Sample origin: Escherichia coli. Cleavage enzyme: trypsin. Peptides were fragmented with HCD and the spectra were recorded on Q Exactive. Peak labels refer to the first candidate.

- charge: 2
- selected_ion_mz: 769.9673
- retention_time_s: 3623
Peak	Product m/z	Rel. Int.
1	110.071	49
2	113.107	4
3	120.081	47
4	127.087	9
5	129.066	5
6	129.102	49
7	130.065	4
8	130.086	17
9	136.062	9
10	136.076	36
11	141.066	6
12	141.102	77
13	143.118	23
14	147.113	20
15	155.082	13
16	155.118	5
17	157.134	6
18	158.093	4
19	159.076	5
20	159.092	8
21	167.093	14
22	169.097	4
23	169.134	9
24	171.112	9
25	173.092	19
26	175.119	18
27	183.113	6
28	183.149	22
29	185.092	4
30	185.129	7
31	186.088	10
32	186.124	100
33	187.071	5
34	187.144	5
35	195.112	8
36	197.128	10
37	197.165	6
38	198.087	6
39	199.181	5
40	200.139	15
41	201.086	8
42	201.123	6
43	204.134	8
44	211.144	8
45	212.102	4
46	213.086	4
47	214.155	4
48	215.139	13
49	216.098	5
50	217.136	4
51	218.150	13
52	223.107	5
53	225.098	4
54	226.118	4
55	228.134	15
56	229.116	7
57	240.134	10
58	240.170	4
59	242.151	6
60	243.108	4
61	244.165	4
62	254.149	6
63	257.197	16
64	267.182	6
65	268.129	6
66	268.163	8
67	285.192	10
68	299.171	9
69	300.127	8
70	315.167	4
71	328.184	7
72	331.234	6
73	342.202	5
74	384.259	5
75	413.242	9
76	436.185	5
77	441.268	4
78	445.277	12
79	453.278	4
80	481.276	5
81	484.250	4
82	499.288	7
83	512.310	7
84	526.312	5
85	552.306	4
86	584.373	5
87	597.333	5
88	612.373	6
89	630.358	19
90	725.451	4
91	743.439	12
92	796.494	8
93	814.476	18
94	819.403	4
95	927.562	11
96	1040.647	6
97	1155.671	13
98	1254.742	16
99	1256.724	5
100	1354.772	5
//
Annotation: 186.124 is b1 | 129.102 is y1-H2O | 147.113 is y1 | 630.358 is y6 | 814.476 is y8 | 130.086 is y1-NH3 | 1254.742 is y12 | 257.197 is a2 | 200.139 is y2-H2O | 1155.671 is y11 | 218.150 is y2 | 445.277 is y4 | 743.439 is y7 | 927.562 is y9 | 285.192 is b2 | 299.171 is internal LGQ | 413.242 is internal DILA | 300.127 is internal GQN | 268.163 is b2-NH3 | 796.494 is b7 | 328.184 is internal VDI | 512.310 is y10-NH3++ | 499.288 is b4 | 242.151 is internal ALG | 201.123 is y2-NH3 | 267.182 is b2-H2O | 331.234 is y3 | 612.373 is b5 | 1040.647 is y10 | 384.259 is b3 | 481.276 is b4-H2O | 584.373 is a5 | 342.202 is internal DIL | 725.451 is b6 | 441.268 is internal VDIL
Leading candidate: [Carbamidomethyl]-KVVDILALGQNIAK
Probability: 0.75
Could also be: K[Carbamidomethyl]VVDILALGQNIAK (confidence 0.10)
Localization is not certain.
Neutral mass: 1537.920 Da